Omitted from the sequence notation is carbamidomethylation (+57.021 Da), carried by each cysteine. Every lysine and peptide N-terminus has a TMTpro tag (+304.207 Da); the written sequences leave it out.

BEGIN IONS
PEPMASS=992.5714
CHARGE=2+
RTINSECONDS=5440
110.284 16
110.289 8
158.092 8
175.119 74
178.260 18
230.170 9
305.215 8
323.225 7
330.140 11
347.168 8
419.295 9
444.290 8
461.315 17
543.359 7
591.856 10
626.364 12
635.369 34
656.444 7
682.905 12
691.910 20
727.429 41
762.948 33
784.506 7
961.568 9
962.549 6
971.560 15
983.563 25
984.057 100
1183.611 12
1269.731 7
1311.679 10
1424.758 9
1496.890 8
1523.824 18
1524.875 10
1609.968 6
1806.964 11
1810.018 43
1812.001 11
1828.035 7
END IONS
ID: RVIQYFASIAAIGDR
Confidence: almost certain, 99%
Next best: none
Chemical formula: C84[13C]7H147N23[15N]2O24
Precursor mass error: +2.8 ppm
Matched intensity: 77%
Bond coverage: 11 of 14
Protein match: Myosin-6 (Myh6, Q02566)
Neutral mass: 1983.128 Da
Residues the ladder does not order: Y5-A7, G13-D14
Marked peaks: {"984.06": "p-NH3++", "175.12": "y1", "1810.02": "b14", "727.43": "b10++", "635.37": "b8++", "762.95": "b11++", "983.56": "p-H2O++", "691.91": "b9++", "1523.82": "y14", "461.32": "b1", "1183.61": "y11", "626.36": "b8-H2O++", "682.91": "b9-H2O++", "330.14": "y3-NH3", "591.86": "b7++", "1311.68": "y12", "1424.76": "y13", "305.22": "cleaved tag", "158.09": "y1-NH3", "347.17": "y3", "656.44": "b3-NH3", "784.51": "b4-NH3", "1269.73": "b8", "543.36": "b2-NH3"}

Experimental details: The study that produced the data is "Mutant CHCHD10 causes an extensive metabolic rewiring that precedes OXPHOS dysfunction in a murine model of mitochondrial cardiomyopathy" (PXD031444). This sample is of Mus musculus origin. Sample details: material: heart. Digestion protease: trypsin. Instrument: Orbitrap Fusion Lumos; fragmentation: HCD.